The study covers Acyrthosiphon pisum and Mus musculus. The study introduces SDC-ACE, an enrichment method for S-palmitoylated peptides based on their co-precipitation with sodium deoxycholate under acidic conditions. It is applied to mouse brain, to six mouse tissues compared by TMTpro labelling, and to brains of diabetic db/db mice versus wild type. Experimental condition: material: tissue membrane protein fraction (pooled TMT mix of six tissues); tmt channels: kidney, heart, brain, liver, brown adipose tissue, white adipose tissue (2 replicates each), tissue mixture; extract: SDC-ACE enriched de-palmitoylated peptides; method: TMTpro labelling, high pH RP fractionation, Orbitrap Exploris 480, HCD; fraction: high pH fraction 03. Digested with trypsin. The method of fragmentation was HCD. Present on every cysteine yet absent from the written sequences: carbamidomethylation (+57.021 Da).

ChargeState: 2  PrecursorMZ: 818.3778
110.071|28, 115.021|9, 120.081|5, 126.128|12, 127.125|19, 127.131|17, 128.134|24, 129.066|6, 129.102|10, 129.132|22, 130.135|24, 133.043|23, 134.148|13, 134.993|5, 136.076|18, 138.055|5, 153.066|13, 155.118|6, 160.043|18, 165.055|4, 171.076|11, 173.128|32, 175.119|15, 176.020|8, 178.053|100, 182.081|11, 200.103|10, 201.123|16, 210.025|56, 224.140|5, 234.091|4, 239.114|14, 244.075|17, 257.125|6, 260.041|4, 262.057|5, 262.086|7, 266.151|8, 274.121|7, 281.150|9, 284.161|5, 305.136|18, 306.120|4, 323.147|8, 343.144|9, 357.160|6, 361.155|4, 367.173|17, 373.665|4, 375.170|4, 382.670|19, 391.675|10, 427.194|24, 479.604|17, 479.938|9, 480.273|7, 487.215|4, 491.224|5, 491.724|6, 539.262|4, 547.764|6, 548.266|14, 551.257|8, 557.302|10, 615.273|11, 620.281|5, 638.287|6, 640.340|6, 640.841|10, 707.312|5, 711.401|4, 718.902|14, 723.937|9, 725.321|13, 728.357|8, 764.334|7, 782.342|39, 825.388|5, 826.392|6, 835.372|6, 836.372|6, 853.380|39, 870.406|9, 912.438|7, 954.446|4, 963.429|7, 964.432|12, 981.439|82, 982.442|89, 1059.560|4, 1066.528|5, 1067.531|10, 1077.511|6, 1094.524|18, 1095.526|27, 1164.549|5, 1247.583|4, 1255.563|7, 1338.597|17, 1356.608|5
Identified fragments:
m/z 182.081: y1
m/z 281.150: y2
m/z 239.114: b2
m/z 367.173: b3
m/z 551.257: b5
m/z 638.287: b6
m/z 725.321: b7
m/z 782.342: b8
m/z 391.675: b8++
m/z 853.380: b9
m/z 427.194: b9++
m/z 981.439: b10
m/z 491.224: b10++
m/z 1094.524: b11
m/z 547.764: b11++
m/z 620.281: b6-H2O
m/z 707.312: b7-H2O
m/z 764.334: b8-H2O
m/z 382.670: b8-H2O++
m/z 835.372: b9-H2O
m/z 963.429: b10-H2O
m/z 825.388: a9
m/z 1066.528: a11
m/z 257.125: internal-GAQ
m/z 343.144: internal-CTV-H2O
m/z 357.160: internal-LCT-H2O
m/z 361.155: internal-CTV
m/z 375.170: internal-LCT
m/z 487.215: internal-PSSSGA
m/z 110.071: imm. H
m/z 133.043: imm. C(cam)
m/z 136.076: imm. Y
m/z 491.724: b10++ isotope
m/z 982.442: b10 isotope
Peptide matches:
- HTQPSSSGAQLCTVY: 0.99
Chemical formula: C68H106N20O25S | Calculated monoisotopic mass: 1634.7359 Da | Precursor mass error: +3.2 ppm | Bond coverage: 11 of 14 | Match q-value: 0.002 | Protein match: Fatty acid synthase (Fasn, P19096) | Observed mass: 1634.741 Da | Specificity: one end was not made by the enzyme | Order taken from the database: H1-T2, P4-S5, C12-T13